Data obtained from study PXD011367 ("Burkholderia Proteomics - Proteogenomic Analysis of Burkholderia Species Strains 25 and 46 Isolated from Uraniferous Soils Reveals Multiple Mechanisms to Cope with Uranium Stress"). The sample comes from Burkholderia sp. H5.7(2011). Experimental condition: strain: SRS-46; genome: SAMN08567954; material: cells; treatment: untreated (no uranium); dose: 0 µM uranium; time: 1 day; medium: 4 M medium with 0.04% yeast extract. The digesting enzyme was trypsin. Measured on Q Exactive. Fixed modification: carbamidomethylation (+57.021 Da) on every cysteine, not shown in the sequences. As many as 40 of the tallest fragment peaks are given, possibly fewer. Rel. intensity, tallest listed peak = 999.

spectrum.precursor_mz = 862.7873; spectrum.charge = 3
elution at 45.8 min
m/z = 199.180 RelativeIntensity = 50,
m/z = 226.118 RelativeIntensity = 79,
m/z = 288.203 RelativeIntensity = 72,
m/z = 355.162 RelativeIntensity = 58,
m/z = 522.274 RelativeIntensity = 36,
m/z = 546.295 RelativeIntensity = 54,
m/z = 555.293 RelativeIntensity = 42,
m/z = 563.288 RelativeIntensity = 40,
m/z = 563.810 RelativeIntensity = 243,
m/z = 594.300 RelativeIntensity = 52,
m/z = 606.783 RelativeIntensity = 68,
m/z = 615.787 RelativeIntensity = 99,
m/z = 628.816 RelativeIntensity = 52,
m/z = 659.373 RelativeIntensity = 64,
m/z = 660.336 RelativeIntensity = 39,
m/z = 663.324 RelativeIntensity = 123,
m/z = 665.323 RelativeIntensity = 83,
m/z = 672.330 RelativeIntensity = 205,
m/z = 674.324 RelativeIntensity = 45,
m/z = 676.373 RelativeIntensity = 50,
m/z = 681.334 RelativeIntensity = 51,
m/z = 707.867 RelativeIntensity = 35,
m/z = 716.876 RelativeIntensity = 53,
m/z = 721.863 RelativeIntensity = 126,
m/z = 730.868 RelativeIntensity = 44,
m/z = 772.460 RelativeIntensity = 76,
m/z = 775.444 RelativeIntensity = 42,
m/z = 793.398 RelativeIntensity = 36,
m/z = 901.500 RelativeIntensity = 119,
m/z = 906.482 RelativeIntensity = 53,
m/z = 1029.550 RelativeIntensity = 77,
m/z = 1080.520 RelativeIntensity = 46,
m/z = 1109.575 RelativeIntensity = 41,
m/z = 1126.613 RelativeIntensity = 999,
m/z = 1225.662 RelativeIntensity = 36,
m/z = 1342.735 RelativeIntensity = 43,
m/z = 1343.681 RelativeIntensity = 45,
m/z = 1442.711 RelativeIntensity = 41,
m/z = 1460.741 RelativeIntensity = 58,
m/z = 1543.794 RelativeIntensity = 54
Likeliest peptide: IPNTHLVMHGSSSVPQELLEEIR, 0.99
Modifications: none | Calculated mass: 2585.3272 Da | Precursor error: +5.0 ppm | Matched intensity: 79% | Cleavages seen: 14 of 22 | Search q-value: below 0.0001 | Observed mass: 2585.340 Da
Fragment matches:
1126.613: y9
563.810: y9++
672.330: b13-H2O++
721.863: b14-H2O++
901.500: y7
226.118: int. PQ
1029.550: y8
772.460: y6
288.203: y2
659.373: y5
1460.741: b14
355.162: int. PQE
1543.794: y14
546.295: y4
906.482: b8
628.816: b12-H2O++
594.300: b11++
681.334: b13++
676.373: b6
730.868: b14++
555.293: y9-NH3++
775.444: b7
1442.711: b14-H2O
1109.575: y9-NH3
563.288: b5
1225.662: y10
522.274: b9++